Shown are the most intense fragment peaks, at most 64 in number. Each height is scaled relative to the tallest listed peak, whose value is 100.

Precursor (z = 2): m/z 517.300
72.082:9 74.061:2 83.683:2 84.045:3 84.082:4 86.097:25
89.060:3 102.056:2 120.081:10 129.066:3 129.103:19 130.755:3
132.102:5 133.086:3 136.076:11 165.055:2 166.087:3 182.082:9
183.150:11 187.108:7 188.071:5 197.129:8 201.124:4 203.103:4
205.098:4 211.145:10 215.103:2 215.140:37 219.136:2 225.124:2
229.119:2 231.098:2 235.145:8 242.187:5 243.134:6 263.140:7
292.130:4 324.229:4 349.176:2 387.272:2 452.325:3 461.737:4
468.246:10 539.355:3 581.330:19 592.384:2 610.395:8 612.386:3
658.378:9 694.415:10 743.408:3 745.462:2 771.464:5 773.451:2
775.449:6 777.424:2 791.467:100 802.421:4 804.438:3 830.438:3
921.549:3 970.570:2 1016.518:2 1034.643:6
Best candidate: EIPLIKSAY - 99%
Elemental formula: C49H80N10O14
Theoretical neutral mass: 1032.5855 Da
Share of listed intensity explained: 60%
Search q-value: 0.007
Protein's organism: Homo sapiens
Precursor neutral mass: 1032.585 Da
Explained peaks: 791.467 [y7]; 215.140 [a2]; 86.097 [immonium L/I]; 581.330 [y5]; 183.150 [IP-CO internal]; 136.076 [immonium Y]; 468.246 [y4]; 211.145 [IP internal]; 694.415 [y6]; 182.082 [y1]; 610.395 [PLIKSA internal]; 243.134 [b2]; 242.187 [IK internal]; 324.229 [IPL internal]; 84.082 [immonium K-NH3]; 452.325 [PLIK internal]; 539.355 [PLIKS internal]; 84.045 [immonium E-H2O]; 102.056 [a1]; 225.124 [b2-H2O]; 773.451 [y7-H2O]

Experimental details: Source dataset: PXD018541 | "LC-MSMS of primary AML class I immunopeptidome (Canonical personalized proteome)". The sample material stems from Homo sapiens. Experimental condition: material: xenograft tumor from NSG mouse; clinical group: acute myeloid leukemia; extract: MHC class I peptides. The peptides were measured without protease digestion. Instrument of acquisition: Q Exactive HF.